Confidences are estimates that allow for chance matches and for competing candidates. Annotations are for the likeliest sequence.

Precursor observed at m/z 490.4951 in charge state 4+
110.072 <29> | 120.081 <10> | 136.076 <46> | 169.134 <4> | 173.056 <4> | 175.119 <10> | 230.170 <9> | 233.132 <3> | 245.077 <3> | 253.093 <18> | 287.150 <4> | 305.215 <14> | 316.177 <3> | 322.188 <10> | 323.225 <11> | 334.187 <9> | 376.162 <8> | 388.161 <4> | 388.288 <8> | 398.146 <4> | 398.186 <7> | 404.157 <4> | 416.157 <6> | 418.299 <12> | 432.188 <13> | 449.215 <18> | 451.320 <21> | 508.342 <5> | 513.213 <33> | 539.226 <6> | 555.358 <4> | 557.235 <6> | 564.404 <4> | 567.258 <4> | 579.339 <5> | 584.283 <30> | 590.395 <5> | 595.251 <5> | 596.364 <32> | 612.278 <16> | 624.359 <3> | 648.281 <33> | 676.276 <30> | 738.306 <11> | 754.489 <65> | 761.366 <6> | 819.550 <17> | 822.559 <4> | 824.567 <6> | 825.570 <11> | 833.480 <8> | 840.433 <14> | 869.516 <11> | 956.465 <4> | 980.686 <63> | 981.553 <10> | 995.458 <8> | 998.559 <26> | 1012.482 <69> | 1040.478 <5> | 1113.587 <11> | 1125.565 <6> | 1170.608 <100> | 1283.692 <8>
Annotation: {"110.072": "H immonium", "120.081": "F immonium", "136.076": "Y immonium", "173.056": "internal-GD", "233.132": "a2", "245.077": "internal-DE", "253.093": "internal-HD", "305.215": "tag ion", "334.187": "b3-CH4SO", "398.186": "b3", "416.157": "internal-HDY", "449.215": "b4-CH4SO", "451.320": "y1", "513.213": "b4", "590.395": "y2-NH3", "612.278": "b5-CH4SO", "648.281": "a5", "676.276": "b5", "754.489": "y3", "869.516": "y4", "998.559": "y5", "1113.587": "y6", "1170.608": "y7", "1283.692": "y8"}
Putative peptide: M(ox)LHDYIGDEDFRK(tmtpro)
Match confidence: 80%
Competing matches: MLH(ox)DYIGDEDFRK(tmtpro) (20%)
The doubt is over which residue is modified.
Protein's organism: Python bivittatus | Observed mass: 1957.951 Da

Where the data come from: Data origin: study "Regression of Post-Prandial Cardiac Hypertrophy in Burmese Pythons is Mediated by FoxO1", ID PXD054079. The sample originates from Python bivittatus. Conditions of this sample: material: heart ventricle tissue; mixed: pooled feeding timepoints (TMT multiplex). Proteolysis: trypsin. Run on Q Exactive HF-X. These are deconvoluted peaks, so an ion of higher charge, the precursor included, can appear at its 1+ m/z.